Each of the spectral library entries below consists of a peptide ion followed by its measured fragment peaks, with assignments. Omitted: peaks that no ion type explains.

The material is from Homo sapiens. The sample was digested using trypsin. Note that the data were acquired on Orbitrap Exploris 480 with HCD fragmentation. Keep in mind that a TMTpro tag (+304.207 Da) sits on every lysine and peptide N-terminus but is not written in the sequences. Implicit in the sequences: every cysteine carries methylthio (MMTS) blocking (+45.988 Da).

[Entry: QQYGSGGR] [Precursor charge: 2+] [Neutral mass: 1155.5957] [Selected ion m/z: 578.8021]
112.087: 0.36 <immonium R-NH3>
136.076: 0.55 <immonium Y>
158.093: 0.79 <y1-NH3>
175.119: 1.00 <y1>
215.114: 0.22 <y2-NH3>
232.141: 0.12 <y2>
259.104: 0.14 <internal GSGG>
272.136: 0.32 <y3-NH3>
289.163: 0.15 <y3>
305.215: 0.20 <intact tag>
349.150: 0.08 <internal QYG>
359.168: 0.21 <y4-NH3>
376.194: 0.22 <y4>
405.278: 0.13 <a1>
416.189: 0.21 <y5-NH3>
433.217: 0.25 <y5>
433.273: 0.58 <b1>
533.337: 0.11 <a2>
561.332: 0.55 <b2>
596.281: 0.33 <y6>
696.399: 0.14 <a3>
707.312: 0.17 <y7-NH3>
724.339: 0.22 <y7>
724.391: 0.08 <b3>
781.414: 0.09 <b4>
Match probability: 99%